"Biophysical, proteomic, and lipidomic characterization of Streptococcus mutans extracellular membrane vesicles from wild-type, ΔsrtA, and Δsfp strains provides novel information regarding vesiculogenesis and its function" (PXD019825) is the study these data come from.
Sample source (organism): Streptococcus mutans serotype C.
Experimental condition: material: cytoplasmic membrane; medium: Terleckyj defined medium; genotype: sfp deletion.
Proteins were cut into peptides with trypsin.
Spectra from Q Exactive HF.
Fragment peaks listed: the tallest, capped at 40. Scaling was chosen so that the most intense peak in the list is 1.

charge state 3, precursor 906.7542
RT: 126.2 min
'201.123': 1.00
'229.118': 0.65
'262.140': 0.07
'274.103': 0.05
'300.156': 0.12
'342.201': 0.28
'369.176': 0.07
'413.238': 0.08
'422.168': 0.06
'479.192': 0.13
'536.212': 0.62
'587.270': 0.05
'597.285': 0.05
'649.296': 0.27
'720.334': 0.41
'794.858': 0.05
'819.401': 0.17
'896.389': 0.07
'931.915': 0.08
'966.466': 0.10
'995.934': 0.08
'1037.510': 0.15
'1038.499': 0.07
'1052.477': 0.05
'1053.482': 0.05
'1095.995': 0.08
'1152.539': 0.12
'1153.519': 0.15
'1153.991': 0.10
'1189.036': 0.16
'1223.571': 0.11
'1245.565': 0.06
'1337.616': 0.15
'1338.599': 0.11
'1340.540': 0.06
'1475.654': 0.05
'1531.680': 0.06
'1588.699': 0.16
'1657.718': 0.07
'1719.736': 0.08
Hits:
1. DIIADSIEAAMGGHNADAFVAIGGC(+57.02)DK (prob. 99%)
Chemical formula: C114H180N32O41S2
Mass error: -0.6 ppm
Matched intensity: 87%
Bond coverage: 21 of 26
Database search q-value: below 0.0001
Source protein: Dihydroxy-acid dehydratase (ilvD, Q8DRT7)
Labelled peaks: 262.140 [y2], 422.168 [y3], 479.192 [y4], 536.212 [y5], 649.296 [y6], 720.334 [y7], 819.401 [y8], 966.466 [y9], 1037.510 [y10], 1152.539 [y11], 1223.571 [y12], 1337.616 [y13], 1531.680 [y15], 1588.699 [y16], 794.858 [y16²⁺], 1719.736 [y17], 995.934 [y20²⁺], 1052.477 [y21²⁺], 1095.995 [y22²⁺], 1153.519 [y23²⁺], 1189.036 [y24²⁺], 1245.565 [y25²⁺], 229.118 [b2], 342.201 [b3], 413.238 [b4], 597.285 [b6-H2O], 201.123 [a2], 274.103 [internal-ADS], 300.156 [internal-IAD]